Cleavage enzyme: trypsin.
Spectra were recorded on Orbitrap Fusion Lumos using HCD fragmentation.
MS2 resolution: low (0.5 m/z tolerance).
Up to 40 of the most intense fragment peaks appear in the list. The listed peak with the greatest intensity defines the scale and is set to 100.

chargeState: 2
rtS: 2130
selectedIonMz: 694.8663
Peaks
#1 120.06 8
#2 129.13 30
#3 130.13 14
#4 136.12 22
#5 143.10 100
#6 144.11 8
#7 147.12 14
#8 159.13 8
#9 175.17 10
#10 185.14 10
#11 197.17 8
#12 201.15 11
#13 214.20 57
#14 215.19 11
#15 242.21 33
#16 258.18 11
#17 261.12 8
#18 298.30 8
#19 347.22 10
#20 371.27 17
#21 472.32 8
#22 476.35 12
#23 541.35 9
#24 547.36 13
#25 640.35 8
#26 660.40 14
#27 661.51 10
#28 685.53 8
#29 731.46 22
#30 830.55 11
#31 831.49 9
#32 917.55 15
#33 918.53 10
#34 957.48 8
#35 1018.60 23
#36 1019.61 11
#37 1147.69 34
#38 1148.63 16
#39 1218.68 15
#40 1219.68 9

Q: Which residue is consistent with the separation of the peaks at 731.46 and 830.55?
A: Difference 99.09, in line with valine (V) (residue mass 99.07).

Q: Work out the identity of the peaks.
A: 147.12 is y1; 347.22 is y3; 476.35 is y4; 547.36 is y5; 660.40 is y6; 731.46 is y7; 830.55 is y8; 917.55 is y9; 1018.60 is y10; 1147.69 is y11; 1218.68 is y12; 242.21 is b2; 371.27 is b3; 472.32 is b4; 129.13 is y1-H2O; 258.18 is y2-H2O; 541.35 is b5-H2O; 640.35 is b6-H2O; 143.10 is a1; 214.20 is a2; 918.53 is y9+i; 1019.61 is y10+i; 1148.63 is y11+i; 1219.68 is y12+i

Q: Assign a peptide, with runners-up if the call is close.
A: [Carbamidomethyl]-LAETSVALAEAEK [0.85]

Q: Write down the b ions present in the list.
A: b2, b3 and b4.